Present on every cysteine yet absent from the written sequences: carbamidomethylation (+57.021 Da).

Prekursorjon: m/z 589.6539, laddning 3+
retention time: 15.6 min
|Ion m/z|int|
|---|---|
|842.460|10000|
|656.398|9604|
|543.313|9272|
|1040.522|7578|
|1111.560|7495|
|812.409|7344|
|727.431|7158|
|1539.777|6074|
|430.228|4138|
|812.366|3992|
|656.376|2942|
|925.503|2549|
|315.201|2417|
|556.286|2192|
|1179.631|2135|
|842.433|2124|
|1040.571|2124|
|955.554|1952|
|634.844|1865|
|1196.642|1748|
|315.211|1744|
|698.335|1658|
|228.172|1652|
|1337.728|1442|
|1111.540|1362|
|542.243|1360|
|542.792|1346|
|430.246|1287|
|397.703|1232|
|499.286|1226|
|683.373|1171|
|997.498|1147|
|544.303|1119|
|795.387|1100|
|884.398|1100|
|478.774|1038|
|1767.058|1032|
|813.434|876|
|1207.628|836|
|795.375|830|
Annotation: {"228.172": "b2", "315.201": "y3", "397.703": "b8-18^2+", "430.228": "y4", "499.286": "b5", "542.243": "internal-PSELD", "542.792": "y10^2+", "543.313": "y5", "556.286": "b11^2+", "634.844": "y12^2+", "656.398": "y6", "683.373": "b7", "727.431": "y7", "795.387": "b8-17", "812.409": "b8", "842.460": "y8", "925.503": "b9", "955.554": "y9", "1040.522": "b10", "1111.560": "b11", "1207.628": "b12-17", "1337.728": "b13", "1539.777": "y15"}
Interpretation: VKPSSPSELDALLDPAK
Certainty: 0.99
Mods: none
Chemical formula: C78H131N19O27
Precursor mass error: -3.6 ppm
Share of listed intensity explained: 76%
Backbone bonds with an ion: 10 of 16
Protein match: Glycine cleavage system H protein, mitochondrial (GDCSH, A3C6G9)
Location: 137-153
Measured neutral mass: 1765.940 Da
Residues whose order the peaks leave open: V1-K2, P3-S5, P6-S7, P15-K17

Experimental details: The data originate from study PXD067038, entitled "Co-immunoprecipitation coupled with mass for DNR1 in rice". Species sampled: Oryza sativa. Anti-Flag co-immunoprecipitation from ZH11/pAct::DNR1-Flag rice extract, 3xFlag peptide elution, SDS-PAGE, in-gel trypsin digestion; nanoLC (UltiMate 3000) Q-Exactive HF-X DDA, Mascot search. For digestion, trypsin was used. Fragmentation by CID.